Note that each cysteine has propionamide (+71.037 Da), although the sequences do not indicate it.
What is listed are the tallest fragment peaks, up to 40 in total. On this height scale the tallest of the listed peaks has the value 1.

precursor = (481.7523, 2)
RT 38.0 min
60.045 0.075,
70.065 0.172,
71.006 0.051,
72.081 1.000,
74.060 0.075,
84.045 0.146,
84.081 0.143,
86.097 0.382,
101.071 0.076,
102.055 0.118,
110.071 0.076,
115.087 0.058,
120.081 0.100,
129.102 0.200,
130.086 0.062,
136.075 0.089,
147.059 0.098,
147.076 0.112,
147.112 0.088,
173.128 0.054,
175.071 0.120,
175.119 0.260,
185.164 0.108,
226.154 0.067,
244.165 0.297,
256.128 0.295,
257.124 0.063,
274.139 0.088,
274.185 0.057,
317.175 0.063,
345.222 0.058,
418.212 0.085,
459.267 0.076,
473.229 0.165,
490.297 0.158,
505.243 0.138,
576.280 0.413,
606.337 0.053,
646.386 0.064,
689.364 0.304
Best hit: SSVLASCPK, confident
PTMs: only the fixed ones; Precursor error: -0.2 ppm; Share of listed intensity explained: 66%; Bonds covered: 7 of 8; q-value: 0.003; Precursor neutral mass: 961.490 Da; Termini: one end was not made by the enzyme; Order taken from the database: none
Peaks accounted for: 147.11 y1 | 244.17 y2 | 418.21 y3 | 505.24 y4 | 576.28 y5 | 689.36 y6 | 175.07 b2 | 274.14 b3 | 129.10 y1-H2O | 130.09 y1-NH3 | 226.15 y2-H2O | 256.13 b3-H2O | 60.05 a1 | 147.08 a2 | 70.07 imm. P | 72.08 imm. V | 84.08 imm. K-NH3 | 86.10 imm. L/I

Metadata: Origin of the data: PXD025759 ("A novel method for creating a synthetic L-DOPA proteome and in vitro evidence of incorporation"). Material from Homo sapiens was analysed. The sample: strain: SH-SY5Y; material: cell lysate tryptic digest (pooled, untreated cells); treatment: none (unconverted control digest); dose: none. The protease here was trypsin. The mass spectrometer was Q Exactive.